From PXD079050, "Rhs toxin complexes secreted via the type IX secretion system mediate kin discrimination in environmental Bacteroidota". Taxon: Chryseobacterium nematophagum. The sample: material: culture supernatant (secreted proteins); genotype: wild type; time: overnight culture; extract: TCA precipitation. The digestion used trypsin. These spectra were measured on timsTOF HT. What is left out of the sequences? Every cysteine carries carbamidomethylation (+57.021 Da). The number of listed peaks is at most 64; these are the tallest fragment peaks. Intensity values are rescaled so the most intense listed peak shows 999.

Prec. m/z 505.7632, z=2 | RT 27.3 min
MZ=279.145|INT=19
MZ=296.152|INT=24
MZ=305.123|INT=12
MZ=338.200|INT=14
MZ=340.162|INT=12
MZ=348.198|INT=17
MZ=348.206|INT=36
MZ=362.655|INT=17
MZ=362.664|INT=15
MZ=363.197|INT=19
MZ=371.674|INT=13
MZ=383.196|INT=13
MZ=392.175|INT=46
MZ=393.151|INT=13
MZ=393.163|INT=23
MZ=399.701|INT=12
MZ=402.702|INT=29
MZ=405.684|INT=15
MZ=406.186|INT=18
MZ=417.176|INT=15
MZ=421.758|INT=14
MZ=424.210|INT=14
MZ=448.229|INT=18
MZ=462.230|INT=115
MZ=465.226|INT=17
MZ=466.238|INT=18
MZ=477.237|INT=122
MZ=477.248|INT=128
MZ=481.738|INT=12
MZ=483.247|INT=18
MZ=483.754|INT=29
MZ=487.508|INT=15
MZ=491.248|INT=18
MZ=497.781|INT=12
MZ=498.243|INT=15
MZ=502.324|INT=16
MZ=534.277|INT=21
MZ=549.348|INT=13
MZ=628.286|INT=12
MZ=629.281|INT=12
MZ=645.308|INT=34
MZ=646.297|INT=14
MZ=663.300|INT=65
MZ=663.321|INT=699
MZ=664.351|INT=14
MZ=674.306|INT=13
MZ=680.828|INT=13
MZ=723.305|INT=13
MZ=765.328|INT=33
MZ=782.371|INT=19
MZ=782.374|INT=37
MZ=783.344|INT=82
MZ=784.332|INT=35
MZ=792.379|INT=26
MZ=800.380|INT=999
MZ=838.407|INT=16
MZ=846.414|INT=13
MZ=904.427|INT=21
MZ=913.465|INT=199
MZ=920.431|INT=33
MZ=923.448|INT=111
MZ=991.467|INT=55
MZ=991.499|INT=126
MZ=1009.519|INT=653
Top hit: PLHWNTSR
How sure: firm
Modified residues: none
Chemical formula: C45H67N15O12
Theoretical neutral mass: 1009.5094 Da
Bonds covered: 5 of 7
Protein: Gliding motility lipoprotein GldK (gldK, A0A3M7L8S6)
Measured neutral mass: 1009.512 Da
Stretches of unproven order: T6-R8
Peak assignments: b3 348.206 | y3 363.197 | y6-NH3++ 392.175 | y7-H2O++ 448.229 | y4 477.237 | b4 534.277 | y5-H2O 645.308 | y5-NH3 646.297 | y5 663.321 | y6-H2O 782.371 | y6-NH3 783.344 | y6 800.380 | y7 913.465